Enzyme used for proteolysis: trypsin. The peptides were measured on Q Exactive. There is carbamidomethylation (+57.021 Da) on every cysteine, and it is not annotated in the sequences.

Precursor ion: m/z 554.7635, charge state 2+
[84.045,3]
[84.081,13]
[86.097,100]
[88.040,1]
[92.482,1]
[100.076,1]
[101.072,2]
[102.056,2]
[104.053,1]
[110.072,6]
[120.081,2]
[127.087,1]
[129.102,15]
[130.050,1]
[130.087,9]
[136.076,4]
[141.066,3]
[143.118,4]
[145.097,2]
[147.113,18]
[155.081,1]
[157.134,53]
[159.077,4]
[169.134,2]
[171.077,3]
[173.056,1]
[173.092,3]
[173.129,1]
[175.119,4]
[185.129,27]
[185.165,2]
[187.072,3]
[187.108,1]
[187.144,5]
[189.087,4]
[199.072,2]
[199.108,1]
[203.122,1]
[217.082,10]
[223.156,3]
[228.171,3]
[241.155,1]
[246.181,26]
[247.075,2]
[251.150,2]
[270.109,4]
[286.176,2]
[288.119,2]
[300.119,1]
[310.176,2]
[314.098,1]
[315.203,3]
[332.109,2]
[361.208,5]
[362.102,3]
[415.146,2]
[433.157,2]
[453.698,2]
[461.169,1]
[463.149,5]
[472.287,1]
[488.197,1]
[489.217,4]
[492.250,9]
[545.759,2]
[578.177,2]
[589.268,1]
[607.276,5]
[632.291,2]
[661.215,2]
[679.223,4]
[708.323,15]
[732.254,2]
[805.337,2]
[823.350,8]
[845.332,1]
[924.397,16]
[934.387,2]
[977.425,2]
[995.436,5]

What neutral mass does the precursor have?
Applying (m/z − 1.00728) × 2 yields 1107.512 Da.

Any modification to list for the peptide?
Nope.

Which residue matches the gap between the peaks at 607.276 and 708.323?
The distance between the peaks is 101.047, which fits the residue mass of threonine (T), 101.048.

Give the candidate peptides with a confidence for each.
LATDTDMDVK
Assignment confidence: almost certain

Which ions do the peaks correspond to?
immonium K-NH3 (84.081), immonium L/I (86.097), immonium D (88.040), immonium M (104.053), y1-H2O (129.102), y1-NH3 (130.087), internal AT-CO (145.097), y1 (147.113), internal AT-H2O (155.081), a2 (157.134), internal AT (173.092), b2 (185.129), internal TD-CO (189.087), internal TD-H2O (199.072), internal TD (217.082), y2-H2O (228.171), y2 (246.181), internal DM (247.075), internal ATD-H2O (270.109), b3 (286.176), internal ATD (288.119), internal DTD-H2O (314.098), internal DTD (332.109), y3 (361.208), internal DMD (362.102), internal TDTD (433.157), y8-H2O 2+ (453.698), internal DMDV (461.169), internal DTDM (463.149), y9-H2O 2+ (489.217), y4 (492.250), precursor-H2O 2+ (545.759), y5-H2O (589.268), y5 (607.276), y6 (708.323), y7-H2O (805.337), y7 (823.350), b8-H2O (845.332), y8 (924.397), y9-H2O (977.425), y9 (995.436)

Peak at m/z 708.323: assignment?
m/z 708.323 represents y6, namely the last 6 residues (TDMDVK), charge 1+.

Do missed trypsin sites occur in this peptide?
No.

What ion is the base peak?
Ion immonium L/I is the peak at m/z 86.097: the immonium ion of leucine or isoleucine.